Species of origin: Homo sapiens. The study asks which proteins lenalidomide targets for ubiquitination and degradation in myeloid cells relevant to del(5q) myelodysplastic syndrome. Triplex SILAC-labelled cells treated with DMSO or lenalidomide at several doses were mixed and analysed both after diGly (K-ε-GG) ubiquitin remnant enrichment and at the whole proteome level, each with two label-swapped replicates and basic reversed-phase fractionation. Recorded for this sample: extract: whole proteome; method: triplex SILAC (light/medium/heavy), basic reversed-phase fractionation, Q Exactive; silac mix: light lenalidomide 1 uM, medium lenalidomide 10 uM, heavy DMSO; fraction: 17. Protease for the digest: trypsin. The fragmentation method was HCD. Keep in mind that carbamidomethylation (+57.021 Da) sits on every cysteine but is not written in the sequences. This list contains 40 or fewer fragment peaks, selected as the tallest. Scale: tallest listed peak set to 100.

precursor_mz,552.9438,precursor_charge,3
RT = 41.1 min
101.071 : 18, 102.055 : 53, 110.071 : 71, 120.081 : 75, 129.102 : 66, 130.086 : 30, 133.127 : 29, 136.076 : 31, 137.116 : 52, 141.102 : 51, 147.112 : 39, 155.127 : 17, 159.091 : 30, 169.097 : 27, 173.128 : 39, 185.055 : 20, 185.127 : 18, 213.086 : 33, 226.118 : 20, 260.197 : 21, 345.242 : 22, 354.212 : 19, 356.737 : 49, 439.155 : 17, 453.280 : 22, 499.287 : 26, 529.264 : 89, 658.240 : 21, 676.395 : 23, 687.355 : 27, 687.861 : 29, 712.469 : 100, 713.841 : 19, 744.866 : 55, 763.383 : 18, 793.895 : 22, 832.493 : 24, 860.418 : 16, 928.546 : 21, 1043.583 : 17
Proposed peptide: APDGSWDSEPQKVIK
How sure: secure, 99%
Calculated mass: 1655.8155 Da
From protein: Rho guanine nucleotide exchange factor 10 (ARHGEF10, O15013)
Protein's organism: Homo sapiens
Neutral mass: 1655.810 Da
Stretches of unproven order: G4-W6, S8-E9, P10-V13
Peak assignments:
101.071 : 18 [imm(Q)], 102.055 : 53 [imm(E)], 110.071 : 71 [?], 120.081 : 75 [?], 129.102 : 66 [y1-H2O+], 130.086 : 30 [y1-NH3+], 133.127 : 29 [?], 136.076 : 31 [?], 137.116 : 52 [?], 141.102 : 51 [a2+], 147.112 : 39 [y1+], 155.127 : 17 [?], 159.091 : 30 [imm(W)], 169.097 : 27 [b2+], 173.128 : 39 [?], 185.055 : 20 [?], 185.127 : 18 [?], 213.086 : 33 [?], 226.118 : 20 [?], 260.197 : 21 [y2+], 345.242 : 22 [?], 354.212 : 19 [int PQK], 356.737 : 49 [y6++], 439.155 : 17 [?], 453.280 : 22 [int PQKV], 499.287 : 26 [?], 529.264 : 89 [y14+++], 658.240 : 21 [?], 676.395 : 23 [?], 687.355 : 27 [y12++], 687.861 : 29 [y12++ 13C], 712.469 : 100 [y6+], 713.841 : 19 [?], 744.866 : 55 [y13++], 763.383 : 18 [?], 793.895 : 22 [?], 832.493 : 24 [?], 860.418 : 16 [?], 928.546 : 21 [y8+], 1043.583 : 17 [y9+]